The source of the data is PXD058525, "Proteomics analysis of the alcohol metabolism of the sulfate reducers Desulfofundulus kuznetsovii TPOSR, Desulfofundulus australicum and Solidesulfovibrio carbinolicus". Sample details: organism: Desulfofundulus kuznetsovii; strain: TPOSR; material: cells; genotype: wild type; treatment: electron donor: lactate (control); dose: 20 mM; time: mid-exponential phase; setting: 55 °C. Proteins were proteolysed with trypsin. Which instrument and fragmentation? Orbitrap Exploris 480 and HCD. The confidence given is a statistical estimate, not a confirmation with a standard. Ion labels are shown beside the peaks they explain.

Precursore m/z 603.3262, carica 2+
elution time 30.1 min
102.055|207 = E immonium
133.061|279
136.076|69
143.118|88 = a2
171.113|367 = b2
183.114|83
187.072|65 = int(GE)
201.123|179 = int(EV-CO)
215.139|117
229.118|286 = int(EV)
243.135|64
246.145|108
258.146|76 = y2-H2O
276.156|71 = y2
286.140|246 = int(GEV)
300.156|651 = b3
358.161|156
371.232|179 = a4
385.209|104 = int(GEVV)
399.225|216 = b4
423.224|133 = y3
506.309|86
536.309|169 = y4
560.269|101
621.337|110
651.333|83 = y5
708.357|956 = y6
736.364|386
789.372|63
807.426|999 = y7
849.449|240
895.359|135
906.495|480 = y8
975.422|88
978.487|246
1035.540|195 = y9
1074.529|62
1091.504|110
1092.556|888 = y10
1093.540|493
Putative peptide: IGEVVGDLFEK
Reliability: 99%
Competing matches: nothing close
Molecular formula: C55H88N12O18
Calculated monoisotopic mass: 1204.6340 Da
Mass error: +3.2 ppm
Matched intensity: 69%
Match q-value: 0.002
Neutral mass: 1204.638 Da
Specificity: one end was not made by the enzyme
Stretches of unproven order: E10-K11